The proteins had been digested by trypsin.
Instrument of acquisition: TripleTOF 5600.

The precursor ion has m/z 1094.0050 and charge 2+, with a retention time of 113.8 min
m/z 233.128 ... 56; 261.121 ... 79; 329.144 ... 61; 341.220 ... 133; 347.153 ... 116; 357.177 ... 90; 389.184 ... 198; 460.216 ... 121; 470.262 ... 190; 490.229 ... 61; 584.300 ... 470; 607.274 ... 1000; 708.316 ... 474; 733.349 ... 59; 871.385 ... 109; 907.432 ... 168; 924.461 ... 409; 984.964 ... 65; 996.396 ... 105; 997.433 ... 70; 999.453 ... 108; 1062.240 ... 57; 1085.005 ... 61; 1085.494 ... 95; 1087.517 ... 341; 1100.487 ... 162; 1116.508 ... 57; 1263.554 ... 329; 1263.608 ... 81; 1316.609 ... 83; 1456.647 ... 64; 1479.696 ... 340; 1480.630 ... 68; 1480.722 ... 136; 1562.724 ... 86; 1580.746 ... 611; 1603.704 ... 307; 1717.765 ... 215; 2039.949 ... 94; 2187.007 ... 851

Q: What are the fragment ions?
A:
y3 347.153
y5 607.274
y6 708.316
y7 871.385
y8 999.453
y9 1100.487
y10 1263.554
y13 1603.704
y14 1717.765
b3 341.220
b4 470.262
b5 584.300
b8 924.461
b9 1087.517
b11 1316.609
b12 1479.696
b13 1580.746
b17 2039.949
y3-H2O 329.144
b8-NH3 907.432
b13-H2O 1562.724
precursor-H2O 2+ 1085.005
precursor-NH3 2+ 1085.494
precursor 2187.007
int LEN 357.177
int PYQ 389.184
int PYQA 460.216
int QYTP 490.229

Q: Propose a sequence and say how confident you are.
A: NILENPGWYTQYTPYQAE, 0.99

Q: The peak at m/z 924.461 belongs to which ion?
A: m/z 924.461 corresponds to b8, i.e. the first 8 residues (NILENPGW), charge 1+.